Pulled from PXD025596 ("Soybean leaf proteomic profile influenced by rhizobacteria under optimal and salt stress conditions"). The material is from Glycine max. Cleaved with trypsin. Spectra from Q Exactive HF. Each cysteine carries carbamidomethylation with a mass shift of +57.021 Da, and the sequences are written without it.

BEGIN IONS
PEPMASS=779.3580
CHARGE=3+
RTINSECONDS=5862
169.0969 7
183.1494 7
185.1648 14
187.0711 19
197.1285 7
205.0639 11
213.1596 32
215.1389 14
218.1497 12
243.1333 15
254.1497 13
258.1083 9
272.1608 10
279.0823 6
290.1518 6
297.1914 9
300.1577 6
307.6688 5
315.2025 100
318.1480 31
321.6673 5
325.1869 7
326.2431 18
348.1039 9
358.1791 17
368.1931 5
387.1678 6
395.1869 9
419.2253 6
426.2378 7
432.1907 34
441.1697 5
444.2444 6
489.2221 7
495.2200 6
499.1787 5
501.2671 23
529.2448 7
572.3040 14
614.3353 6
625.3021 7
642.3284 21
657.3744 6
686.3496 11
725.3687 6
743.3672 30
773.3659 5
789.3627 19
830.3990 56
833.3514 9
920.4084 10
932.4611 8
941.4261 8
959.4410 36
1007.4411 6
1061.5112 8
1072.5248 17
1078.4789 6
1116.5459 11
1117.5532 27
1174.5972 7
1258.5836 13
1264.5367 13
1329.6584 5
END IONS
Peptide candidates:
1. M(+15.99)GINPIM(+15.99)MSAGELESGNAGEPAK | 75%
2. M(+15.99)GINPIMM(+15.99)SAGELESGNAGEPAK | 20%
Localization is not certain.
Measured neutral mass: 2335.052 Da
Assignments (best match): 169.10 (int PA); 187.07 (int GE); 205.06 (b2); 215.14 (int EL-28); 218.15 (y2); 243.13 (int EL); 254.15 (b3-64); 258.11 (int AGE); 279.08 (int M(+15.99)M); 290.15 (a3); 297.19 (y3-18); 300.16 (int GEL); 315.20 (y3); 318.15 (b3); 325.19 (int INP); 358.18 (int PIM(+15.99)); 368.19 (b4-64); 426.24 (y4-18); 432.19 (b4); 444.24 (y4); 489.22 (int PIM(+15.99)M); 501.27 (y5); 529.24 (b5); 572.30 (y6); 614.34 (a6); 625.30 (b6-17); 642.33 (b6); 686.35 (y7); 725.37 (b7-64); 743.37 (y8); 789.36 (b7); 830.40 (y9); 920.41 (b8); 941.43 (y10-18); 959.44 (y10); 1007.44 (b9); 1072.52 (y11); 1078.48 (b10); 1258.58 (y13); 1264.54 (b12)